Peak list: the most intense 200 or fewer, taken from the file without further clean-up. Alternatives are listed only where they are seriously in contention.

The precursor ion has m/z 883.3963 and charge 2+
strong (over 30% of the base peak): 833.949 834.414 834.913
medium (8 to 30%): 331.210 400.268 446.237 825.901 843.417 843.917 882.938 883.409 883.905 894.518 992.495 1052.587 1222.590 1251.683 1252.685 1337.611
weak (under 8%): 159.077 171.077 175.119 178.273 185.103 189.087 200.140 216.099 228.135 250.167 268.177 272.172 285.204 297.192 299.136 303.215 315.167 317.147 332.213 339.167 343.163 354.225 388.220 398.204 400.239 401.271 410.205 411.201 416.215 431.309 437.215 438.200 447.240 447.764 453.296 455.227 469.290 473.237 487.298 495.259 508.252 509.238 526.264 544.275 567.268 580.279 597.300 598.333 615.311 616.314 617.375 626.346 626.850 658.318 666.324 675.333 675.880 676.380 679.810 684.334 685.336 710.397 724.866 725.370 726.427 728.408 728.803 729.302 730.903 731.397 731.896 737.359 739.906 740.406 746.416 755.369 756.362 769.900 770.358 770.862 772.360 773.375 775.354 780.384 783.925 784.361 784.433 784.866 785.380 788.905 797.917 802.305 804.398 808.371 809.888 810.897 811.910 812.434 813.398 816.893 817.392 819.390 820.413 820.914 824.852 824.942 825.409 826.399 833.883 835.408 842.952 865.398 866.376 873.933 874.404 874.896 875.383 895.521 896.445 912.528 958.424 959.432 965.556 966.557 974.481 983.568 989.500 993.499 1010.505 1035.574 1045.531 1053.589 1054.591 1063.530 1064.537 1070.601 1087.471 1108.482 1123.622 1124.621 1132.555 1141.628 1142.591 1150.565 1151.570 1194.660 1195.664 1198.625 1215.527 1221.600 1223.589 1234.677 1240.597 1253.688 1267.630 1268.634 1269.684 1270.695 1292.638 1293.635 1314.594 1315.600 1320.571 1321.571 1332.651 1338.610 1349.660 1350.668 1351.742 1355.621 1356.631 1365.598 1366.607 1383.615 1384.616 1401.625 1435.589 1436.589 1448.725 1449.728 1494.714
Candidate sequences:
1. KRS[+79.9663]VQEGENPDDGVR: near certain
PTMs: phosphorylation on S3; Precursor mass error: -0.7 ppm; Neutral mass: 1764.778 Da
Interpreted peaks:
mz,ion
175.119,y1
200.140,internal-VQ-CO
228.135,internal-VQ
268.177,b2-NH3
285.204,b2
331.210,y3
332.213,y3 M+1
354.225,b3-H3PO4
446.237,y4
447.240,y4 M+1
453.296,b4-H3PO4
658.318,y6
710.397,b6-H3PO4
770.358,y14-H3PO4++
770.862,y14-H3PO4++ M+1
772.360,y7
773.375,y7 M+1
780.384,a6
808.371,b6
834.414,precursor-H3PO4++
834.913,precursor-H3PO4++ M+1
835.408,precursor-H3PO4++ M+2
865.398,b7
883.409,precursor++
883.905,precursor++ M+1
958.424,y9
959.432,y9 M+1
1010.505,b9-H3PO4
1087.471,y10
1108.482,b9
1215.527,y11
1222.590,b11-H3PO4
1223.589,b11-H3PO4 M+1
1314.594,y12
1315.600,y12 M+1
1320.571,b11
1321.571,b11 M+1
1337.611,b12-H3PO4
1338.610,b12-H3PO4 M+1
1383.615,y13-H3PO4
1384.616,y13-H3PO4 M+1
1435.589,b12
1436.589,b12 M+1

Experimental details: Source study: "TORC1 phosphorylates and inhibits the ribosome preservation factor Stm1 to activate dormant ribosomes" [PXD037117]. Species in the dataset: Saccharomyces cerevisiae and Homo sapiens. Conditions of this sample: extract: phosphopeptides (Fe(III)-IMAC enrichment). Recorded on Orbitrap Fusion Lumos.